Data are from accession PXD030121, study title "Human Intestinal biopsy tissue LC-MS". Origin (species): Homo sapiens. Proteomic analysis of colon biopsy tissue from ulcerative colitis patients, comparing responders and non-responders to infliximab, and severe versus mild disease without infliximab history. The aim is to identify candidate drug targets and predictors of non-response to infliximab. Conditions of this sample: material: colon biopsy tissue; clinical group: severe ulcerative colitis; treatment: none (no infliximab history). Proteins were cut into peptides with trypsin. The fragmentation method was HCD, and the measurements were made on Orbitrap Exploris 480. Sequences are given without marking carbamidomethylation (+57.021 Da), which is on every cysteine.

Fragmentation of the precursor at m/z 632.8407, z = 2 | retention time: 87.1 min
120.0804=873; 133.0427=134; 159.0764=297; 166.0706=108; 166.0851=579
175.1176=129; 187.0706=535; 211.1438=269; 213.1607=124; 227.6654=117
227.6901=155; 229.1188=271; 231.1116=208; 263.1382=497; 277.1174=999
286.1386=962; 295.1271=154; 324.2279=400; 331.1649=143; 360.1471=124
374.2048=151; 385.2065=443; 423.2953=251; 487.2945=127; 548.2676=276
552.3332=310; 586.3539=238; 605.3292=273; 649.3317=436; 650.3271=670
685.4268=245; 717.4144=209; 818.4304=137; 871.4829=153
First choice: DAVVYPILVEF (prob. 99%)
PTMs: none; Error: -6.5 ppm; Share of listed intensity explained: 70%; Bond coverage: 7 of 10; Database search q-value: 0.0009; Termini: one end was not made by the enzyme; Stretches of unproven order: D1-A2, P6-L8
Annotated peaks:
166.0851  y(1)+
295.1271  y(2)+
717.4144  y(6)+
187.0706  b(2)+
286.1386  b(3)+
385.2065  b(4)+
548.2676  b(5)+
871.4829  b(8)+
277.1174  y(2)-H2O+
159.0764  a(2)+
211.1438  internal PI
213.1607  internal LV
229.1188  internal VE
263.1382  internal VY
324.2279  internal PIL
374.2048  internal YPI
423.2953  internal PILV
552.3332  internal PILVE
120.0804  imm. F